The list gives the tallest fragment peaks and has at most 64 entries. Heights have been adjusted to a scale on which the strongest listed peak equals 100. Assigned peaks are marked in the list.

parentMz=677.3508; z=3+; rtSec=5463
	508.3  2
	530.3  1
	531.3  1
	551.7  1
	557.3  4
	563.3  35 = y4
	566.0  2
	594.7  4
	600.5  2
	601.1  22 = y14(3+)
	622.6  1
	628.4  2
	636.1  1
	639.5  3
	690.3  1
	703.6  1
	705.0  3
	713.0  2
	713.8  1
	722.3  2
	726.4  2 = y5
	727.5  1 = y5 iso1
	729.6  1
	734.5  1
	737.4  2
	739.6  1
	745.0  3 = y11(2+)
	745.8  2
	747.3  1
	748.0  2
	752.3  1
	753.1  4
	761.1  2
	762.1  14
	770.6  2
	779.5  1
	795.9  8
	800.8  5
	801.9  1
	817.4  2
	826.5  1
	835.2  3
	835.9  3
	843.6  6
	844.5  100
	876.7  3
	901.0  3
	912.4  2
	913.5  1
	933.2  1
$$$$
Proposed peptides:
#1 DDIPTTKEAFWYRKLF - 0.99
Mods: none
Elemental formula: C97H140N22O26
Matched intensity: 23%
Backbone bonds with an ion: 4 of 15
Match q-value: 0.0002
Protein match: Probable asparagine synthetase [glutamine-hydrolyzing] (asn1, P78753)
Protein's organism: Schizosaccharomyces pombe

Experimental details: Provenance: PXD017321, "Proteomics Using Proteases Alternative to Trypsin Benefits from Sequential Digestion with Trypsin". Biological source: Schizosaccharomyces pombe OY26. Recorded for this sample: strain: oy26; material: whole cell lysate; extract: in-gel digest with AspN. The peptides result from digestion with Asp-N. Mass spectrometer: LTQ Orbitrap Elite. Fragmentation method: CID. Low-resolution MS/MS; allow 0.5 m/z on fragment masses.